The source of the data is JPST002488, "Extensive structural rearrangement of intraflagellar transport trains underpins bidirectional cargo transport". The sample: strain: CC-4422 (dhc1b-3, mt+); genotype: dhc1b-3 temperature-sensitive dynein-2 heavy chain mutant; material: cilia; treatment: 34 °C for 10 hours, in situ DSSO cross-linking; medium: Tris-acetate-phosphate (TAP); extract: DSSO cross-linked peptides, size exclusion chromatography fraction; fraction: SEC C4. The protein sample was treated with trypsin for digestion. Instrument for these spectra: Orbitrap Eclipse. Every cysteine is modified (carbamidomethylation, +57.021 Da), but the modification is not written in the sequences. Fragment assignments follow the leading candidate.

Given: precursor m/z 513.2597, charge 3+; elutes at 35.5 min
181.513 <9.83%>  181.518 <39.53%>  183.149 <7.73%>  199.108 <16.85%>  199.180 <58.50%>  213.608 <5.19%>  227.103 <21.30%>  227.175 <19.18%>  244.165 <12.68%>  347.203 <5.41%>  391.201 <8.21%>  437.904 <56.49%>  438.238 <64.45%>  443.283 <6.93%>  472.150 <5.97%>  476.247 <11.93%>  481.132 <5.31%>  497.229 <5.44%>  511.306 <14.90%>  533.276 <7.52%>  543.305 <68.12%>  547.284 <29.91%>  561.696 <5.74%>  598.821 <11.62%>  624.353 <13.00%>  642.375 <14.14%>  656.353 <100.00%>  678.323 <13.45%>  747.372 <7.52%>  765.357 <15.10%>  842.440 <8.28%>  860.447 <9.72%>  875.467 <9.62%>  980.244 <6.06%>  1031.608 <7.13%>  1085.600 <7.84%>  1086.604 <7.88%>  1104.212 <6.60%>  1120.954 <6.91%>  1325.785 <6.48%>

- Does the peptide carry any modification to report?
  The answer is no.

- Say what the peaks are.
  347.20  y3
476.25  y4
547.28  y5
678.32  y6
765.36  y7
642.38  b5
860.45  b7
842.44  b7-H2O

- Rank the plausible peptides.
  LRQLMMSMAEATR [0.99]
Probable co-eluting peptide: LLPEPIKDVAAM(ox)PK [z=3] - b2 227.18, y2 244.17, y3 391.20, y5 533.28, y7 747.37, y8 875.47, y10 1085.60